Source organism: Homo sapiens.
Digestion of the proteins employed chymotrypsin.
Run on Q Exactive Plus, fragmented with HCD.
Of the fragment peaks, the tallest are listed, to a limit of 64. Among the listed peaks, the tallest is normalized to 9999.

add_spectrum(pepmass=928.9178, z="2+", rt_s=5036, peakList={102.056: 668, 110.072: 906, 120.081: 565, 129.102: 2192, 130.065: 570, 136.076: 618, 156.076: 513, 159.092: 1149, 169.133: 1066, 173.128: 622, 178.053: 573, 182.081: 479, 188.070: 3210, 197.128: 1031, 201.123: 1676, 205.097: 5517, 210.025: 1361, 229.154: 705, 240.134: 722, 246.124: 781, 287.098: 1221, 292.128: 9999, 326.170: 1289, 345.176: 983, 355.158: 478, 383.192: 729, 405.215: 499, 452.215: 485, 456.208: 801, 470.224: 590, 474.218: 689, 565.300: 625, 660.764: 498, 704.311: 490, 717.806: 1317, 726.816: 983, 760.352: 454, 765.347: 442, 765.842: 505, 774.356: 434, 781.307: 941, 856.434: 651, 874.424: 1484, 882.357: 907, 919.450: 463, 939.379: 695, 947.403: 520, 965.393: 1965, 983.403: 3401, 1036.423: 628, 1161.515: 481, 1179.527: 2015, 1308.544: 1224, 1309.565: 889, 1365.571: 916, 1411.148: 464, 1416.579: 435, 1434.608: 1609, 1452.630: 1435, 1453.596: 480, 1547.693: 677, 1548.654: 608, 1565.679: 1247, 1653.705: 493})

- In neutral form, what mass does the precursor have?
  The m/z less the proton mass (1.00728), all multiplied by 2, is 1855.821 Da.

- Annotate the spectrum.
  205.097: y1, 292.128: y2, 405.215: y3, 874.424: y8, 287.098: b3, 781.307: b7, 882.357: b8, 983.403: b9, 1179.527: b11, 1365.571: b13, 1452.630: b14, 726.816: b14++, 965.393: b9-H2O, 1161.515: b11-H2O, 1434.608: b14-H2O, 717.806: b14-H2O++, 1547.693: b15-H2O, 774.356: b15-H2O++, 169.133: PV-CO internal, 173.128: SL-CO internal, 197.128: PV internal, 201.123: SL internal, 326.170: PVE internal, 345.176: GSLS internal, 383.192: PVEG internal, 470.224: PVEGS internal, 102.056: immonium E, 110.072: immonium H, 159.092: immonium W

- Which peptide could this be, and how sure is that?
  GNDIDEHTTPVEGSLSW
Match confidence: 99%

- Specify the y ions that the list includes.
  y1, y2, y3 and y8.

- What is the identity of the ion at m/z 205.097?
  m/z 205.097 is identified as y1, representing the last residue (W), charge 1+.

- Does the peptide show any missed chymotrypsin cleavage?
  missed=1; after L15.